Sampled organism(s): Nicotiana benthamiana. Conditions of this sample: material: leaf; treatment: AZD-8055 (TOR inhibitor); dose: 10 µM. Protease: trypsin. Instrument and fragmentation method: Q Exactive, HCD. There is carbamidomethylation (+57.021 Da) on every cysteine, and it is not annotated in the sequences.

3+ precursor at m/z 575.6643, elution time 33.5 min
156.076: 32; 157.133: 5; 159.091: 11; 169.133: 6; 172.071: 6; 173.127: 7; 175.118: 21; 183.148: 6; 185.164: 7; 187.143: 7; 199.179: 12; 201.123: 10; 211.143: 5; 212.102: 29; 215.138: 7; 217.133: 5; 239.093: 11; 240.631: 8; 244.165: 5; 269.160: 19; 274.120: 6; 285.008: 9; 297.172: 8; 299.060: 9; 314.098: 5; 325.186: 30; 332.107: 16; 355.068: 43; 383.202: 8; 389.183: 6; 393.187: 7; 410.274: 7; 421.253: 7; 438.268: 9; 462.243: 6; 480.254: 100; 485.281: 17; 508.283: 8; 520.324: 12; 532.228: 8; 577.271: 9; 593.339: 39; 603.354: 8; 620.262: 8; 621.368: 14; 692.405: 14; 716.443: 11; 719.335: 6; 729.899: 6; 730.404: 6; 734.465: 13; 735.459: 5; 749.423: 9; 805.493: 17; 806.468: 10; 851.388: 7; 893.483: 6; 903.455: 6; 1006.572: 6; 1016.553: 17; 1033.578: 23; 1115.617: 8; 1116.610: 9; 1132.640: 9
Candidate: LLGHVTIANGGVLPNIH 0.99
Molecular formula: C78H129N23O21; Theoretical neutral mass: 1723.9733 Da; Cleavages seen: 12 of 16; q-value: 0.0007; Order taken from the database: L1-H4, N9-G10
Fragment assignments:
- y1, 156.08
- y2, 269.16
- y3, 383.20
- y4, 480.25
- y4(2+), 240.63
- y5, 593.34
- y5(2+), 297.17
- y6, 692.41
- y7, 749.42
- b4, 421.25
- b5, 520.32
- b6, 621.37
- b7, 734.47
- b8, 805.49
- b11, 1033.58
- b12, 1132.64
- y4-18, 462.24
- y9-17, 903.46
- b6-18, 603.35
- b7-18, 716.44
- b11-17, 1016.55
- b11-18(2+), 508.28
- b12-17, 1115.62
- a2, 199.18
- internal-NG, 172.07
- internal-VT-28, 173.13
- internal-LP-28, 183.15
- internal-TI-28, 187.14
- internal-VT, 201.12
- internal-LP, 211.14
- internal-PN, 212.10
- internal-TI, 215.14
- internal-LPN, 325.19
- internal-LPNI, 438.27
- b12-17 13C, 1116.61